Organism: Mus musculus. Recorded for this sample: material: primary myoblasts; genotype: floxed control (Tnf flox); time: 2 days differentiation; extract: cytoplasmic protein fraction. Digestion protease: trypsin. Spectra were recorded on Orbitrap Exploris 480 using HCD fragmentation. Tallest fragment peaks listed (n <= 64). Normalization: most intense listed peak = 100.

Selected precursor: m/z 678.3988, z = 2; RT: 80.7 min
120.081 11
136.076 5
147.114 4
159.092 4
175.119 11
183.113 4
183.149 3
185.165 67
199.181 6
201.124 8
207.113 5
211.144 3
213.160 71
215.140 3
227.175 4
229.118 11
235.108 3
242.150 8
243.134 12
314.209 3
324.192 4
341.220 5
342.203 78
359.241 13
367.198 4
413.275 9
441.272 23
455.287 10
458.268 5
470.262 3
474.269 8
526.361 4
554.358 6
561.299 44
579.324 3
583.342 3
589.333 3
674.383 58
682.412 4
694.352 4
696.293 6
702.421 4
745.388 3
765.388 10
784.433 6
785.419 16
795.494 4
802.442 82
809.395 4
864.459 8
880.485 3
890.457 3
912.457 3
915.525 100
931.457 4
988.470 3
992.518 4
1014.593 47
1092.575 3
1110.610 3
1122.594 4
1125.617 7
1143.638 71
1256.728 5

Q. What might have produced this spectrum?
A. VLEVLQLSDALR, very high

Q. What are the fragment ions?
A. 175.119 (y1+), 183.113 (LS-H2O internal), 185.165 (a2+), 201.124 (LS internal), 213.160 (b2+), 215.140 (LE-CO internal), 229.118 (EV internal), 242.150 (LQ internal), 243.134 (LE internal), 314.209 (a3+), 324.192 (b3-H2O+), 341.220 (VLQ internal), 342.203 (b3+), 359.241 (y3+), 413.275 (a4+), 441.272 (b4+), 455.287 (LEVL internal), 458.268 (y8++), 470.262 (EVLQ internal), 474.269 (y4+), 526.361 (a5+), 554.358 (b5+), 561.299 (y5+), 674.383 (y6+), 682.412 (b6+), 784.433 (y7-H2O+), 785.419 (y7-NH3+), 795.494 (b7+), 802.442 (y7+), 915.525 (y8+), 1014.593 (y9+), 1125.617 (y10-H2O+), 1143.638 (y10+), 1256.728 (y11+)

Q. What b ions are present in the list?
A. b2, b3, b4, b5, b6 and b7.